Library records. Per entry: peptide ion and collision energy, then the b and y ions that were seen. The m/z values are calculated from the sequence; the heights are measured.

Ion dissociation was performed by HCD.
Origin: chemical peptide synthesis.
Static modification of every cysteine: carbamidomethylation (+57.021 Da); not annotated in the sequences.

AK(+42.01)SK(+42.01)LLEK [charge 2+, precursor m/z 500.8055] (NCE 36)
moz=759.461, int=9999, assignment=y6
moz=242.150, int=3501, assignment=b2
moz=389.239, int=2800, assignment=y3
moz=147.113, int=2700, assignment=y1
moz=502.324, int=2400, assignment=y4
moz=276.155, int=1999, assignment=y2
moz=672.429, int=1800, assignment=y5
moz=465.287, int=1100, assignment=y7²⁺
moz=929.567, int=600, assignment=y7
moz=329.182, int=500, assignment=b3
moz=499.287, int=300, assignment=b4
moz=612.372, int=300, assignment=b5

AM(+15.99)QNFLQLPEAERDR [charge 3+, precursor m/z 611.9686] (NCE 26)
moz=808.413, int=9999, assignment=y13²⁺
moz=744.384, int=3999, assignment=y12²⁺
moz=613.828, int=2800, assignment=y10²⁺
moz=687.362, int=2400, assignment=y11²⁺
moz=219.080, int=1800, assignment=b2
moz=557.286, int=1600, assignment=y9²⁺
moz=436.715, int=1000, assignment=y7²⁺
moz=493.257, int=800, assignment=y8²⁺
moz=175.119, int=400, assignment=y1
moz=347.138, int=400, assignment=b3
moz=461.181, int=300, assignment=b4
moz=608.250, int=300, assignment=b5
moz=872.422, int=200, assignment=y7
moz=323.667, int=100, assignment=y5²⁺

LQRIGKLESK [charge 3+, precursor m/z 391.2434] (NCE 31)
moz=529.819, int=9999, assignment=y9²⁺
moz=234.145, int=4699, assignment=y2
moz=147.113, int=3899, assignment=y1
moz=465.790, int=2800, assignment=y8²⁺
moz=476.271, int=2400, assignment=y4
moz=696.452, int=2199, assignment=b6
moz=469.793, int=1400, assignment=b8²⁺
moz=398.251, int=1200, assignment=b3
moz=363.187, int=1100, assignment=y3
moz=568.357, int=1100, assignment=b5
moz=513.309, int=1000, assignment=b9²⁺
moz=348.729, int=700, assignment=b6²⁺
moz=405.271, int=600, assignment=b7²⁺
moz=661.388, int=600, assignment=y6
moz=242.150, int=500, assignment=b2
moz=199.629, int=400, assignment=b3²⁺
moz=238.639, int=400, assignment=y4²⁺
moz=511.335, int=300, assignment=b4

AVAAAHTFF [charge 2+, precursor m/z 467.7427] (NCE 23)
moz=764.373, int=9999, assignment=y7
moz=171.113, int=4299, assignment=b2
moz=166.086, int=1700, assignment=y1
moz=693.336, int=1600, assignment=y6
moz=242.150, int=1000, assignment=b3
moz=382.690, int=800, assignment=y7²⁺
moz=622.298, int=800, assignment=y5
moz=769.399, int=700, assignment=b8
moz=432.224, int=400, assignment=y8²⁺
moz=551.261, int=400, assignment=y4
moz=313.187, int=200, assignment=b4
moz=313.155, int=100, assignment=y2
moz=384.224, int=100, assignment=b5
moz=863.441, int=100, assignment=y8

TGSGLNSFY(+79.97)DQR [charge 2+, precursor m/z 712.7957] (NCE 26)
moz=1009.378, int=9999, assignment=y7
moz=895.335, int=8398, assignment=y6
moz=303.178, int=5497, assignment=y2
moz=808.303, int=4199, assignment=y5
moz=661.234, int=3401, assignment=y4
moz=416.214, int=2500, assignment=b5
moz=1122.462, int=2199, assignment=y8
moz=633.761, int=1899, assignment=y10²⁺
moz=1179.483, int=1600, assignment=y9
moz=303.130, int=1300, assignment=b4
moz=530.257, int=1200, assignment=b6
moz=418.204, int=1100, assignment=y3
moz=662.272, int=1100, assignment=y11²⁺
moz=175.119, int=1000, assignment=y1
moz=159.076, int=900, assignment=b2
moz=590.245, int=900, assignment=y9²⁺
moz=246.108, int=800, assignment=b3
moz=505.192, int=800, assignment=y7²⁺
moz=561.734, int=500, assignment=y8²⁺
moz=617.289, int=500, assignment=b7
moz=1266.515, int=400, assignment=y10
moz=764.357, int=300, assignment=b8
moz=1007.387, int=200, assignment=b9

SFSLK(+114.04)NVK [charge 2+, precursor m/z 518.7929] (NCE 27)
moz=802.478, int=9999, assignment=y6
moz=235.108, int=3200, assignment=b2
moz=602.362, int=2300, assignment=y4
moz=715.446, int=1800, assignment=y5
moz=401.743, int=1700, assignment=y6²⁺
moz=322.140, int=1000, assignment=b3
moz=475.277, int=1000, assignment=y7²⁺
moz=147.113, int=900, assignment=y1
moz=360.224, int=900, assignment=y3
moz=246.181, int=300, assignment=y2
moz=890.473, int=300, assignment=b7
moz=677.362, int=200, assignment=b5
moz=358.227, int=100, assignment=y5²⁺
moz=791.405, int=100, assignment=b6
moz=949.547, int=100, assignment=y7

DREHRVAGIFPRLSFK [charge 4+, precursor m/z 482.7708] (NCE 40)
moz=147.113, int=9999, assignment=y1
moz=545.634, int=8998, assignment=b14³⁺
moz=461.236, int=8500, assignment=b8²⁺
moz=478.929, int=7250, assignment=b12³⁺
moz=517.778, int=7250, assignment=b9²⁺
moz=591.312, int=6747, assignment=b10²⁺
moz=747.451, int=3999, assignment=y6
moz=401.178, int=3750, assignment=b3
moz=347.673, int=3501, assignment=b5²⁺
moz=594.657, int=3249, assignment=b15³⁺
moz=272.135, int=2250, assignment=b2
moz=516.623, int=1999, assignment=b13³⁺
moz=294.181, int=1500, assignment=y2
moz=509.968, int=1500, assignment=y13³⁺
moz=381.213, int=1250, assignment=y3
moz=538.237, int=1250, assignment=b4
moz=817.947, int=1250, assignment=b14²⁺
moz=894.520, int=1250, assignment=y7
moz=432.725, int=750, assignment=b7²⁺
moz=464.282, int=750, assignment=y12³⁺
moz=532.816, int=750, assignment=y9²⁺
moz=397.207, int=500, assignment=b6²⁺
moz=494.297, int=500, assignment=y4

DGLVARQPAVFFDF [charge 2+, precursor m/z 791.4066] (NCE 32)
moz=1007.563, int=9999, assignment=b10
moz=1154.632, int=5200, assignment=b11
moz=281.113, int=3701, assignment=y2
moz=908.495, int=3501, assignment=b9
moz=286.140, int=3000, assignment=b3
moz=740.405, int=2300, assignment=b7
moz=166.086, int=2199, assignment=y1
moz=454.751, int=1700, assignment=b9²⁺
moz=612.346, int=1600, assignment=b6
moz=1197.605, int=1600, assignment=y10
moz=428.182, int=1000, assignment=y3
moz=504.285, int=900, assignment=b10²⁺
moz=1301.700, int=800, assignment=b12
moz=575.250, int=700, assignment=y4
moz=577.819, int=700, assignment=b11²⁺
moz=1416.727, int=700, assignment=b13
moz=385.208, int=600, assignment=b4
moz=370.706, int=400, assignment=b7²⁺
moz=419.233, int=400, assignment=b8²⁺
moz=1296.674, int=400, assignment=y11
moz=173.056, int=300, assignment=b2
moz=837.458, int=300, assignment=b8
moz=842.408, int=300, assignment=y7
moz=456.245, int=200, assignment=b5

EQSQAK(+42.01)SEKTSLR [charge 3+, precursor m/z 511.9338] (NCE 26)
moz=638.846, int=9999, assignment=y11²⁺
moz=531.301, int=6298, assignment=y9²⁺
moz=495.783, int=2800, assignment=y8²⁺
moz=595.330, int=1800, assignment=y10²⁺
moz=410.730, int=1700, assignment=y7²⁺
moz=258.108, int=500, assignment=b2
moz=476.283, int=400, assignment=y4
moz=820.452, int=300, assignment=y7
moz=302.692, int=200, assignment=y5²⁺
moz=375.235, int=200, assignment=y3
moz=604.378, int=200, assignment=y5
moz=367.214, int=100, assignment=y6²⁺
moz=702.876, int=100, assignment=y12²⁺
moz=1061.595, int=100, assignment=y9